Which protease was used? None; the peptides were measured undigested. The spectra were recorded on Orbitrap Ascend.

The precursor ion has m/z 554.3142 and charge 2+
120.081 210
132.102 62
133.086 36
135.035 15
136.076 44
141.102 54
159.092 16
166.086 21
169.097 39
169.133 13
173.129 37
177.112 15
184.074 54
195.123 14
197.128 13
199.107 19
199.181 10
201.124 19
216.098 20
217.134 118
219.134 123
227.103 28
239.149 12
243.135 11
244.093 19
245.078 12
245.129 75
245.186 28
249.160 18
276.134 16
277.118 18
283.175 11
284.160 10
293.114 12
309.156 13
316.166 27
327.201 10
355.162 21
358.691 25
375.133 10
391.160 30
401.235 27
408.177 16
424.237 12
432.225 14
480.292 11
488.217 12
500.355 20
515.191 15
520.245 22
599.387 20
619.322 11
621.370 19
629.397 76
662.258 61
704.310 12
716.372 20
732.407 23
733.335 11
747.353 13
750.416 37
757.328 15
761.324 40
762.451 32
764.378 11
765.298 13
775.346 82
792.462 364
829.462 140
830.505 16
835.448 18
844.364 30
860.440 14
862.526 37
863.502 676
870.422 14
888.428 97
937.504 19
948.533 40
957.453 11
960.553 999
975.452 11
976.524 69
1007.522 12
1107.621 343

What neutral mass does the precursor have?
Computed: 1106.614 Da. Method: (m/z − 1.00728) × 2.

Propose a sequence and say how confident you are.
FPAYERVLL
ID confidence: 0.99

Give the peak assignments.
120.081	imm. F
132.102	y_1
136.076	imm. Y
141.102	int. PA-CO
169.097	int. PA
217.134	a_2
245.129	b_2
245.186	y_2
293.114	int. YE
316.166	b_3
432.225	b_7++
500.355	y_4
629.397	y_5
716.372	int. PAYERV
747.353	b_6-NH3
764.378	b_6
792.462	y_6
863.502	y_7
948.533	a_8
960.553	y_8
976.524	b_8
1107.621	p

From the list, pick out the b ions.
b2, b3, b6, b7 and b8.

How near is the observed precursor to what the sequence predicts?
m/z calculated: 554.3135. Resulting error: +1.3 ppm.

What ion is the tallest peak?
mz=960.553; ion=y_8; description=the last 8 residues (PAYERVLL), charge 1+